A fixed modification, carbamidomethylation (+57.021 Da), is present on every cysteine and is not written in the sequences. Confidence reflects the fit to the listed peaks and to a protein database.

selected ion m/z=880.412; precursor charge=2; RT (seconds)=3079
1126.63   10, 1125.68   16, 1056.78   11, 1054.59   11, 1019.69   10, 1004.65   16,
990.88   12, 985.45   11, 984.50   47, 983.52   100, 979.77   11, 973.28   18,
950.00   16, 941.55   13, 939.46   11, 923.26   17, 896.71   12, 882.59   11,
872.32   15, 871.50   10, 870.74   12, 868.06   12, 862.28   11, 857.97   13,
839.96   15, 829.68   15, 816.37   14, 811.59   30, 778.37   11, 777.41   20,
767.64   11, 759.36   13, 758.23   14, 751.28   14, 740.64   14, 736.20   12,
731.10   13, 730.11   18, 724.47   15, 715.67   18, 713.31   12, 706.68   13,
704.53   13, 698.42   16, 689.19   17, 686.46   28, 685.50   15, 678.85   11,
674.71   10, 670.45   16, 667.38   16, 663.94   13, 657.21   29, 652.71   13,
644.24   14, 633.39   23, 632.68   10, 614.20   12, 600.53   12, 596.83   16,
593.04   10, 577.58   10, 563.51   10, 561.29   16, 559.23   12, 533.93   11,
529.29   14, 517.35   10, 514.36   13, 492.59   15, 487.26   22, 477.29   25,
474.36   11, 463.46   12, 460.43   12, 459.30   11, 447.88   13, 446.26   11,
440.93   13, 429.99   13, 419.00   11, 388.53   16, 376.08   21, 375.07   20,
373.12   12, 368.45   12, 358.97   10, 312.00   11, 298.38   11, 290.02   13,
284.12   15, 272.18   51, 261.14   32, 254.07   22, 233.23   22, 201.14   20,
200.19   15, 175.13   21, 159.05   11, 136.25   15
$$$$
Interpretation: M[Oxidation]LDTSAAAPPLDEAADR - confident
PTMs: oxidation on M1
Molecular formula: C72H118N20O29S
Calculated monoisotopic mass: 1758.8094 Da
Explained intensity: 26%
Neutral mass: 1758.809 Da
Ions assigned: 175.13 y1; 233.23 a2; 261.14 b2; 272.18 y2-H2O; 376.08 b3; 459.30 b4-H2O; 477.29 b4; 561.29 y5; 777.41 b8; 778.37 b8 13C; 983.52 y9; 984.50 y9 13C; 1054.59 y10; 1125.68 y11; 1126.63 y11 13C

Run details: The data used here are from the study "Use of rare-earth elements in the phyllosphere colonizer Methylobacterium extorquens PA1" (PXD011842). Source organism: Methylorubrum extorquens PA1. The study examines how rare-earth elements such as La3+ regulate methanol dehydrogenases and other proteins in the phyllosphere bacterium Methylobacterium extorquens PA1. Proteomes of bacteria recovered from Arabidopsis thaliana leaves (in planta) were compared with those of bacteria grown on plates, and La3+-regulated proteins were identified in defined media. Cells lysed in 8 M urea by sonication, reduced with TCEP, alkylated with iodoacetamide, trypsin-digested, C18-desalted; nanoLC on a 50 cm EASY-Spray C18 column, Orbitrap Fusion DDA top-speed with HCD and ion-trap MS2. The sample: strain: PA1; material: bacterial cells; setting: in planta (Arabidopsis thaliana phyllosphere). The proteins were cleaved with trypsin. Data were collected with HCD fragmentation on Orbitrap Fusion. Fragment tolerance: 0.5 m/z.